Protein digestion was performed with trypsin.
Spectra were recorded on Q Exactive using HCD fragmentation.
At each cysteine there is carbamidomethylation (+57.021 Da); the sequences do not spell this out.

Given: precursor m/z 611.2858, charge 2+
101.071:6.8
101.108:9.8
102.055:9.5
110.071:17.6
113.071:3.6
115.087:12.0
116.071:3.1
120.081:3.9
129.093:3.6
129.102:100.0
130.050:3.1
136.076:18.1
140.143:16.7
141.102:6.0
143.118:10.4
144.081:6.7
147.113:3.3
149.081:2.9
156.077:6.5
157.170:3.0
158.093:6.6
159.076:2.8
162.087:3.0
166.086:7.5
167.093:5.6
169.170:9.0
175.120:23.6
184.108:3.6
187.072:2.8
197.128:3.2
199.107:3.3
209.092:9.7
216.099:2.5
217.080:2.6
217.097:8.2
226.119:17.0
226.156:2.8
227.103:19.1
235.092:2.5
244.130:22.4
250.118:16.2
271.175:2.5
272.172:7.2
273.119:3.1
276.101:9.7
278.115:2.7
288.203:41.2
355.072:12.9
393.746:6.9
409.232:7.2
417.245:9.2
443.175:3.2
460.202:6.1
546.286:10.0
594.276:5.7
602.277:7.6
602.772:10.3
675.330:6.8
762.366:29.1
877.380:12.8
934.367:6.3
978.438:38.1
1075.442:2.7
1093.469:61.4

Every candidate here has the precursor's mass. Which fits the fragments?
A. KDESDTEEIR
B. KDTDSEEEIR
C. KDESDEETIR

B
b and y ion matches: 10 for A, 12 for B and 8 for C.

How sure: 99%
Labelled peaks: 175.120 is y1; 288.203 is y2; 417.245 is y3; 546.286 is y4; 675.330 is y5; 762.366 is y6; 877.380 is y7; 978.438 is y8; 1093.469 is y9; 244.130 is b2; 460.202 is b4; 934.367 is b8; 158.093 is y1-NH3; 271.175 is y2-NH3; 1075.442 is y9-H2O; 226.119 is b2-H2O; 227.103 is b2-NH3; 443.175 is b4-NH3; 101.108 is a1; 602.277 is p-H2O^2+; 602.772 is p-NH3^2+; 102.055 is immonium E